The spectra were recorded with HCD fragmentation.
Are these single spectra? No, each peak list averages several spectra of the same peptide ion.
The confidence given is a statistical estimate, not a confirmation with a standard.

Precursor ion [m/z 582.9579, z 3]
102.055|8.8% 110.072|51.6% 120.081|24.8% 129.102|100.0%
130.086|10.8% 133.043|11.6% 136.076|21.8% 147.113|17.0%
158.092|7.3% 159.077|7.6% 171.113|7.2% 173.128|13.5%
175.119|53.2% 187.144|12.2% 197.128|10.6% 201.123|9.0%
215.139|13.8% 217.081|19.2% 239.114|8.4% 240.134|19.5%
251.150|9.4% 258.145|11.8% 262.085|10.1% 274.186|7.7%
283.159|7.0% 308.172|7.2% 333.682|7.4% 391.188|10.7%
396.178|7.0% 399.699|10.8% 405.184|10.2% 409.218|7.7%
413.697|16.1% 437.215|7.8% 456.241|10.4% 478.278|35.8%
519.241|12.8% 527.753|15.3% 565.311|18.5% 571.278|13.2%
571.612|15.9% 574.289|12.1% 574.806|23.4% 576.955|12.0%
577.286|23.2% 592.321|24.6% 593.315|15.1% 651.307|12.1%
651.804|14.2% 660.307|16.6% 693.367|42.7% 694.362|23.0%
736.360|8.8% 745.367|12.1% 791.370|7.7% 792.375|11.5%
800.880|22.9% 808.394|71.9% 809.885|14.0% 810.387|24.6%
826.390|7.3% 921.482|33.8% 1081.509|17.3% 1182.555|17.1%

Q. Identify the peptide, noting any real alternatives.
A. KEGIHTC[+57.0215]LDTNGFVR (0.99)

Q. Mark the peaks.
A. imm(E) = 102.06; imm(H) = 110.07; imm(F) = 120.08; imm(C(cam)) = 133.04; internal-GI = 171.11; y1 = 175.12; internal-DT = 217.08; internal-HT = 239.11; b2-H2O = 240.13; internal-IH = 251.15; b2 = 258.15; internal-TC[+57.0215] = 262.09; y2 = 274.19; b5²⁺ = 283.16; internal-GIH = 308.17; b6²⁺ = 333.68; b7-NH3²⁺ = 405.18; internal-GIHT = 409.22; b7²⁺ = 413.70; internal-EGIH = 437.22; y4 = 478.28; b9-NH3²⁺ = 519.24; b9²⁺ = 527.75; b5 = 565.31; precursor-H2O³⁺ = 576.96; precursor-NH3³⁺ = 577.29; y5 = 592.32; y5 isotope = 593.32; y11-H2O²⁺ = 651.31; y11-NH3²⁺ = 651.80; y11²⁺ = 660.31; y6 = 693.37; y6 isotope = 694.36; y13-H2O²⁺ = 736.36; y13²⁺ = 745.37; y7-NH3 = 791.37; y14-H2O²⁺ = 800.88; y7 = 808.39; y14²⁺ = 809.89; y14²⁺ isotope = 810.39; b7 = 826.39; y8 = 921.48; y9 = 1081.51; y10 = 1182.56

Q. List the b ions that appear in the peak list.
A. b2, b5, b6, b7 and b9.